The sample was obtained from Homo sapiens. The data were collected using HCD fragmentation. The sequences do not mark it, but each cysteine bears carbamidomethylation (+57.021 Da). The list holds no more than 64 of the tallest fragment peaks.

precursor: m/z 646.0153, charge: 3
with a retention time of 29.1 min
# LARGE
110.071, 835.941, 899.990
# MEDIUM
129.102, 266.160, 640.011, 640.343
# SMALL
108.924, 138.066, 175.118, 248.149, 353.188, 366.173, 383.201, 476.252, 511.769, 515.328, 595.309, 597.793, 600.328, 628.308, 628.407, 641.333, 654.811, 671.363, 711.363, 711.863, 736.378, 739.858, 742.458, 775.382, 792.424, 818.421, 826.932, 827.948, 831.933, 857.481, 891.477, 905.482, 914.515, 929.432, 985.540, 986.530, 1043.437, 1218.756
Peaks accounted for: 175.118 y1, 515.328 y5, 628.407 y6, 742.458 y7, 857.481 y8, 914.515 y9, 985.540 y10, 671.363 y13^2, 792.424 y15^2, 835.941 y16^2, 899.990 y17^2, 600.328 y17^3, 266.160 b2, 353.188 b3, 595.309 b5, 476.252 b8^2, 511.769 b9^2, 597.793 b11^2, 654.811 b12^2, 711.363 b13^2, 739.858 b14^2, 775.382 b15^2, 831.933 b16^2, 826.932 y16-H2O^2, 891.477 y17-NH3^2, 248.149 b2-H2O, 640.011 prec-H2O^3, 640.343 prec-NH3^3, 110.071 imm. H, 711.863 b13^2 iso1
Peptide call: HKSLERAEAGDNLGALVR
Chance of being right: 0.99
PTMs: none
Error: -2.3 ppm
From protein: Elongation factor Tu, mitochondrial (TUFM, P49411)
Location: 313-330
Taxon: Homo sapiens
Observed mass: 1935.024 Da